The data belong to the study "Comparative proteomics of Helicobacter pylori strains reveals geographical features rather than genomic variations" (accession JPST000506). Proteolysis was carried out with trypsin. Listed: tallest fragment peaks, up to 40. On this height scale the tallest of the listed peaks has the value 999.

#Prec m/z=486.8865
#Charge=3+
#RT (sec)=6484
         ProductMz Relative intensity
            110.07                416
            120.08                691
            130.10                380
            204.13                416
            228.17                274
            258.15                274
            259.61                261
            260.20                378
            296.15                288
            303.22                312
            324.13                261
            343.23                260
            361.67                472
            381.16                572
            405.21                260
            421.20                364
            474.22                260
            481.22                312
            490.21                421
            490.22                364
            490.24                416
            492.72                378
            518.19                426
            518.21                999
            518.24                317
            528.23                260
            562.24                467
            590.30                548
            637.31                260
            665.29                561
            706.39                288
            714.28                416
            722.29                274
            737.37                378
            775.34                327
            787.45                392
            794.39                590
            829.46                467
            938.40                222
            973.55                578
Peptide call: [+57.0215]-HEGHFGFNASNGK
Match probability: 60%
Alternative assignments: H[+57.0215]EGHFGFNASNGK (prob. 10%); anything else (prob. 30%)
These differ only in where the modification sits.
Measured neutral mass: 1457.638 Da
Marked peaks, assuming the first: immonium H = 110.07; immonium F = 120.08; y_2 = 204.13; b_4²⁺ = 259.61; a_2 = 296.15; b_2 = 324.13; b_6²⁺ = 361.67; b_3 = 381.16; y_4 = 405.21; precursor-NH3³⁺ = 481.22; a_4 = 490.22; b_4 = 518.21; b_10-H2O²⁺ = 562.24; y_6 = 590.30; b_5 = 665.29; b_6 = 722.29; y_7 = 737.37; y_8 = 794.39